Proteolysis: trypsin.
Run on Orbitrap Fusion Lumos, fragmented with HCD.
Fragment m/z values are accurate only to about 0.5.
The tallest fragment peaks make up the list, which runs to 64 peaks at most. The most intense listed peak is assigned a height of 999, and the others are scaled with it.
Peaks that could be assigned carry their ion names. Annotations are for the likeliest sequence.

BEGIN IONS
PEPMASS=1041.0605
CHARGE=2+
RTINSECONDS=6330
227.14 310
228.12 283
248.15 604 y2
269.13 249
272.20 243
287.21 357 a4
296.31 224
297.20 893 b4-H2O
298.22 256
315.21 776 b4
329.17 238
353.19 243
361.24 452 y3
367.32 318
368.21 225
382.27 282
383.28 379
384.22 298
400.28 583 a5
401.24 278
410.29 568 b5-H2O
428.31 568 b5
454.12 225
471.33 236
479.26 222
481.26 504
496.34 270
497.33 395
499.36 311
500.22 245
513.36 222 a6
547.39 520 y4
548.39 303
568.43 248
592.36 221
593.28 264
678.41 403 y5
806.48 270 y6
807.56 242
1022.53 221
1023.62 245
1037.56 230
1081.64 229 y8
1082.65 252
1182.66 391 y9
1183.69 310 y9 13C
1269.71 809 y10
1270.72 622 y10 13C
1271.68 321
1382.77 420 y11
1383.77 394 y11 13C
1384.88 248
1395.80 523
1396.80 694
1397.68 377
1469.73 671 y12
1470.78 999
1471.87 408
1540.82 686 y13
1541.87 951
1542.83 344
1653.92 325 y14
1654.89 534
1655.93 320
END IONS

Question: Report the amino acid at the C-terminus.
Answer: Lysine, K.

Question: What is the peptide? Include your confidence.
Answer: IGGSILASLSTFQQMWITK (0.99)

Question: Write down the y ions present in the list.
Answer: y2, y3, y4, y5, y6, y8, y9, y10, y11, y12, y13 and y14.

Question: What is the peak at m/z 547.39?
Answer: m/z: 547.39 | Ion: y4 | Description: the last 4 residues (WITK), charge 1+

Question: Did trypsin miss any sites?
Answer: None.